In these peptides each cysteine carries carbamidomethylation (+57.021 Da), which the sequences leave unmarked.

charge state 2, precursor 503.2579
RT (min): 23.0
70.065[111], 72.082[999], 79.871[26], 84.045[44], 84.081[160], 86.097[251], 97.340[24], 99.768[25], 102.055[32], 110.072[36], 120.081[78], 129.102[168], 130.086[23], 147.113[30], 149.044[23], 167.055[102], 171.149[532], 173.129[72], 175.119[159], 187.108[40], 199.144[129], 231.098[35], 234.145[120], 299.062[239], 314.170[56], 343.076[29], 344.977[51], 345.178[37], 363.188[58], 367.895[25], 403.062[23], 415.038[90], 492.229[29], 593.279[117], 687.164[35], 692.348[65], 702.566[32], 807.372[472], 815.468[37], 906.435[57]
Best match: VVDVTEESK
Reliability: confident
Calculated mass: 1004.5026 Da
Precursor error: -1.3 ppm
Matched intensity: 68%
Backbone bonds with an ion: 8 of 8
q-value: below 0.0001
Organism: Schistosoma mansoni
Residues whose order the peaks leave open: none
Identified fragments:
70.065[111] (unassigned), 72.082[999] (imm. V), 79.871[26] (unassigned), 84.045[44] (imm. E-H2O), 84.081[160] (imm. K-NH3), 86.097[251] (unassigned), 97.340[24] (unassigned), 99.768[25] (unassigned), 102.055[32] (imm. E), 110.072[36] (unassigned), 120.081[78] (unassigned), 129.102[168] (y1-H2O+), 130.086[23] (y1-NH3+), 147.113[30] (y1+), 149.044[23] (unassigned), 167.055[102] (unassigned), 171.149[532] (a2+), 173.129[72] (unassigned), 175.119[159] (unassigned), 187.108[40] (unassigned), 199.144[129] (b2+), 231.098[35] (int(TE)), 234.145[120] (y2+), 299.062[239] (unassigned), 314.170[56] (b3+), 343.076[29] (unassigned), 344.977[51] (unassigned), 345.178[37] (y3-H2O+), 363.188[58] (y3+), 367.895[25] (unassigned), 403.062[23] (unassigned), 415.038[90] (unassigned), 492.229[29] (y4+), 593.279[117] (y5+), 687.164[35] (unassigned), 692.348[65] (y6+), 702.566[32] (unassigned), 807.372[472] (y7+), 815.468[37] (unassigned), 906.435[57] (y8+)

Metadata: The biological source of the sample is Schistosoma mansoni. The sample: material: esophageal fragment; time: adult, 45 days after mouse infection. Proteolytic enzyme: trypsin.